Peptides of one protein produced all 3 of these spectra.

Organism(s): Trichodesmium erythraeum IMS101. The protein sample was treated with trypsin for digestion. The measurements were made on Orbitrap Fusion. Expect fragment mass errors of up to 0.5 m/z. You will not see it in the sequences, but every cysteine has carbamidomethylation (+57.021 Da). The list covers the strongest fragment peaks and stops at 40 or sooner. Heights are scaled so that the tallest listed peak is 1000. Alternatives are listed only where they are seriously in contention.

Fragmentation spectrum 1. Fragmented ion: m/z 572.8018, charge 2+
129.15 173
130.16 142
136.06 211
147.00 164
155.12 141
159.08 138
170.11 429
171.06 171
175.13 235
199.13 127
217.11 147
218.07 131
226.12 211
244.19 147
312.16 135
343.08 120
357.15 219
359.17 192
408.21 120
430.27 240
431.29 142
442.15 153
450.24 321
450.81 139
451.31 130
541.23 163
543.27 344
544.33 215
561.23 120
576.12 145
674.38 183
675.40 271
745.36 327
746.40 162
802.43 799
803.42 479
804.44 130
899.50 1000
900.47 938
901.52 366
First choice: NMPGAMIAIAR [firm, 99%]
Ion assignments:
129.15 173 ?
130.16 142 ?
136.06 211 ?
147.00 164 ?
155.12 141 ?
159.08 138 ?
170.11 429 ?
171.06 171 ?
175.13 235 y1+
199.13 127 ?
217.11 147 ?
218.07 131 ?
226.12 211 ?
244.19 147 ?
312.16 135 ?
343.08 120 b3+
357.15 219 ?
359.17 192 y3+
408.21 120 ?
430.27 240 y4+
431.29 142 ?
442.15 153 ?
450.24 321 y9++
450.81 139 ?
451.31 130 ?
541.23 163 ?
543.27 344 y5+
544.33 215 ?
561.23 120 ?
576.12 145 ?
674.38 183 y6+
675.40 271 ?
745.36 327 y7+
746.40 162 y7+ iso1
802.43 799 y8+
803.42 479 y8+ iso1
804.44 130 ?
899.50 1000 y9+
900.47 938 ?
901.52 366 ?

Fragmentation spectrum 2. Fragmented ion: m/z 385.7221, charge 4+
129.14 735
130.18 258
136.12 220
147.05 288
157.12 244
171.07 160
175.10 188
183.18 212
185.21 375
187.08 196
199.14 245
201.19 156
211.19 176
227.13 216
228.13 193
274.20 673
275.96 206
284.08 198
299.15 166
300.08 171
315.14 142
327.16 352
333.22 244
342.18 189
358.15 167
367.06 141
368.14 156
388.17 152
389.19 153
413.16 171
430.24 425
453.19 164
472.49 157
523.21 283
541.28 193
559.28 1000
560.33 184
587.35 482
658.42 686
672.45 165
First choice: ARVPVLCDLKPSGK [firm, 99%]
Ion assignments:
129.14 735 y1-H2O+
130.18 258 ?
136.12 220 ?
147.05 288 y1+
157.12 244 ?
171.07 160 ?
175.10 188 ?
183.18 212 ?
185.21 375 ?
187.08 196 y2-NH3+
199.14 245 ?
201.19 156 ?
211.19 176 ?
227.13 216 ?
228.13 193 ?
274.20 673 ?
275.96 206 ?
284.08 198 ?
299.15 166 a3+
300.08 171 ?
315.14 142 ?
327.16 352 b3+
333.22 244 ?
342.18 189 ?
358.15 167 ?
367.06 141 ?
368.14 156 ?
388.17 152 y4+
389.19 153 ?
413.16 171 ?
430.24 425 ?
453.19 164 ?
472.49 157 ?
523.21 283 b5+
541.28 193 ?
559.28 1000 y10++
560.33 184 ?
587.35 482 ?
658.42 686 ?
672.45 165 ?

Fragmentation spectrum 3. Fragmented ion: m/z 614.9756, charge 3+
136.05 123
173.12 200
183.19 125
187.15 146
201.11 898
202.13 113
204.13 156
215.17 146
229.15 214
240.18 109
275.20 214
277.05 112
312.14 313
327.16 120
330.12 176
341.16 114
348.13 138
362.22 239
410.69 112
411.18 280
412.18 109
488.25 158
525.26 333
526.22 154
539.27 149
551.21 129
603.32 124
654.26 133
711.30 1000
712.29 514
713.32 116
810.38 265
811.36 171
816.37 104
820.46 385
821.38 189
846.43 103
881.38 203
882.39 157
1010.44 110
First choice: DLTVVSAFEAVGEYSAGK [firm, 99%]
Ion assignments:
136.05 123 Imm-Y
173.12 200 ?
183.19 125 ?
187.15 146 y2-NH3+
201.11 898 a2+
202.13 113 ?
204.13 156 y2+
215.17 146 ?
229.15 214 b2+
240.18 109 ?
275.20 214 y3+
277.05 112 ?
312.14 313 b3-H2O+
327.16 120 ?
330.12 176 b3+
341.16 114 ?
348.13 138 ?
362.22 239 y4+
410.69 112 ?
411.18 280 b4-H2O+
412.18 109 b4-H2O+ iso1
488.25 158 ?
525.26 333 y5+
526.22 154 y5+ iso1
539.27 149 ?
551.21 129 ?
603.32 124 ?
654.26 133 y6+
711.30 1000 y7+
712.29 514 y7+ iso1
713.32 116 ?
810.38 265 y8+
811.36 171 y8+ iso1
816.37 104 ?
820.46 385 b16++
821.38 189 ?
846.43 103 ?
881.38 203 y9+
882.39 157 ?
1010.44 110 y10+

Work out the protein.
Dihydroxy-acid dehydratase (ilvD, Q11AD1).

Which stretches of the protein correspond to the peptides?
NMPGAMIAIAR (126-136), DLTVVSAFEAVGEYSAGK (158-175), ARVPVLCDLKPSGK (299-312).

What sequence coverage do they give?
43 of 561 amino acid residues (8%).